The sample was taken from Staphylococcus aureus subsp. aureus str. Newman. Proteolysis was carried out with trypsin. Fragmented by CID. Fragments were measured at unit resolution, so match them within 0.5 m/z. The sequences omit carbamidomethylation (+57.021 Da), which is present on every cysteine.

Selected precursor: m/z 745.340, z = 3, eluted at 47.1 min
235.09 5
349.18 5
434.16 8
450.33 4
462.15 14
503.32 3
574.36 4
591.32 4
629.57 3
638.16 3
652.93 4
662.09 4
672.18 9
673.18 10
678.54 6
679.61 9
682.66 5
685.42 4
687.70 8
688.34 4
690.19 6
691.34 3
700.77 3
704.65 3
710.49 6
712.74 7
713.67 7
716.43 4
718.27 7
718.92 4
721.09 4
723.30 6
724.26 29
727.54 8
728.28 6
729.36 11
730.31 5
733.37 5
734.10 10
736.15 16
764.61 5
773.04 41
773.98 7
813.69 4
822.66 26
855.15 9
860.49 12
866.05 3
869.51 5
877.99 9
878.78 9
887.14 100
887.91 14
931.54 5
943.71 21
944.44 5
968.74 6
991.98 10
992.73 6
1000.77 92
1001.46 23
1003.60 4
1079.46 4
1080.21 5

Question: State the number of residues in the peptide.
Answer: Its length is 19 residues.

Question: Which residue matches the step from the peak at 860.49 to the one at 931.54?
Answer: The spacing of 71.05 matches alanine (A), whose residue mass is 71.04.

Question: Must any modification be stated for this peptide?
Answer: Yep: oxidation on M2 and oxidation on M10.

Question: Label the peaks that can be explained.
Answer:
887.14 → y15++
1000.77 → y17++
773.04 → y13++
822.66 → y14++
943.71 → y16++
462.15 → b4
860.49 → y7
729.36 → y12++ or y6-H2O
673.18 → b6-NH3
672.18 → y11++ or b6-H2O
877.99 → y15-H2O++
434.16 → a4
690.19 → b6
349.18 → b3
235.09 → b2
931.54 → y8
591.32 → b5
691.34 → b6 M+1
503.32 → y4

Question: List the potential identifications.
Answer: SM[Oxidation]NIEVSNHM[Oxidation]QALEDDQIK
Estimated confidence: 0.99
Not ruled out: none found

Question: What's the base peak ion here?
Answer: The identity of the m/z 887.14 peak is y15++: the last 15 residues (EVSNHMQALEDDQIK), charge 2+.

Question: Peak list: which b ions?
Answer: b2, b3, b4, b5 and b6.

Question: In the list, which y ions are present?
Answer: y4, y7, y8, y13, y14, y15, y16 and y17.

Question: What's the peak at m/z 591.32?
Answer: The peak at m/z 591.32 is the ion b5, which here means the first 5 residues (SMNIE), charge 1+.